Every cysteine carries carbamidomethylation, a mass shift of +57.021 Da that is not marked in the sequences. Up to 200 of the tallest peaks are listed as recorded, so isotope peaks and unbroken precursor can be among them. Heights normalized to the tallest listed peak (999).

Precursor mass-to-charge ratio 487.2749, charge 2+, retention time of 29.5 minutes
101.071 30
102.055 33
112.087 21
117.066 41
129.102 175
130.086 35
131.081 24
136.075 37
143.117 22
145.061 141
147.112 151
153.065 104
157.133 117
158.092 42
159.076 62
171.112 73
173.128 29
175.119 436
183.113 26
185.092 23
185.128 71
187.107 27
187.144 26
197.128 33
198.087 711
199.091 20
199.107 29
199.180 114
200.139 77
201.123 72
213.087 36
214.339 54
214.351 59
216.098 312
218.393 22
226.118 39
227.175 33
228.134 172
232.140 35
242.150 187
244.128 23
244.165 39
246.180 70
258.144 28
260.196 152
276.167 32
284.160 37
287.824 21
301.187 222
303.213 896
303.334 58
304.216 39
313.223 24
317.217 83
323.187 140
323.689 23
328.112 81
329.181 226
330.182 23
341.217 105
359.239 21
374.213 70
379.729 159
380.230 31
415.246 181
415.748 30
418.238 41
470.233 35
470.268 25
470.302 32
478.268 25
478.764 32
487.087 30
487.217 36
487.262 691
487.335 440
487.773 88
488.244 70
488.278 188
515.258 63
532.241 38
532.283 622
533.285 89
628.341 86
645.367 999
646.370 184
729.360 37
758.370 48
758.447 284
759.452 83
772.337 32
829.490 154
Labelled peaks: 175.12 [y1 +R], 303.21 [y2 +K], 418.24 [y3 +D], 532.28 [y4 +N], 645.37 [y5 +I], 323.19 [y5(2+)], 758.45 [y6 +L], 379.73 [y6(2+)], 829.49 [y7 +A], 415.25 [y7(2+)], 145.06 [b2 +GS], 216.10 [b3 +A], 329.18 [b4 +L], 158.09 [y1-17], 515.26 [y4-17], 628.34 [y5-17], 198.09 [b3-18], 117.07 [a2], 301.19 [a4], 478.27 [p-18(2+)], 478.76 [p-17(2+)], 131.08 [SA-28 internal], 157.13 [AL-28 internal], 159.08 [SA internal], 185.13 [AL internal], 199.18 [LI-28 internal], 200.14 [IN-28 internal], 227.18 [LI internal], 228.13 [IN internal], 244.13 [DK internal], 341.22 [LIN internal], 112.09 [R-17 immonium], 199.09 [b3-18 M+1], 304.22 [y2 M+1], 323.69 [y5(2+) M+1], 330.18 [b4 M+1], 380.23 [y6(2+) M+1], 415.75 [y7(2+) M+1], 533.29 [y4 M+1], 646.37 [y5 M+1], 759.45 [y6 M+1]
Sequences that fit:
1. GSALINDKR - 99%
Monoisotopic mass: 972.5352 Da; Matched intensity: 65%; Bond coverage: 7 of 8; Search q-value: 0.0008; Precursor neutral mass: 972.535 Da; Order not shown by the fragments: G1-S2

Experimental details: The proteins had been digested by trypsin. Note that the instrument was Q Exactive HF.